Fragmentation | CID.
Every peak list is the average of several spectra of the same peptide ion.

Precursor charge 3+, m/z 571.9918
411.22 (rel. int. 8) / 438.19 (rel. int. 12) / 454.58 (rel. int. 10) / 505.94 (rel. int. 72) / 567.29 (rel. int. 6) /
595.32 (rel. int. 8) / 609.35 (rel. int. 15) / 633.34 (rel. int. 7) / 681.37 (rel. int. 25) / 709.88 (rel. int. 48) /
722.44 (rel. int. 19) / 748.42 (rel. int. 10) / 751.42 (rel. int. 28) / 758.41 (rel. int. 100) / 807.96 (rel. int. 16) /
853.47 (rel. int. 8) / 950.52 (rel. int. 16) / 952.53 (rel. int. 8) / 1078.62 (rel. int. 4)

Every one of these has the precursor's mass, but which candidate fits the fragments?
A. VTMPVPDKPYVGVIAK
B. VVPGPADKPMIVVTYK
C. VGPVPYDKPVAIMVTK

B fits best. Matched b and y fragment ions: 1 for A, 9 for B and 2 for C.

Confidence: 99%
What each peak is: 411.22 y3+, 438.19 PGPAD internal, 505.94 y14+++, 609.35 y5+, 681.37 y12++, 709.88 y13++, 722.44 y6+, 758.41 y14++, 853.47 y7+, 950.52 y8+, 1078.62 y9+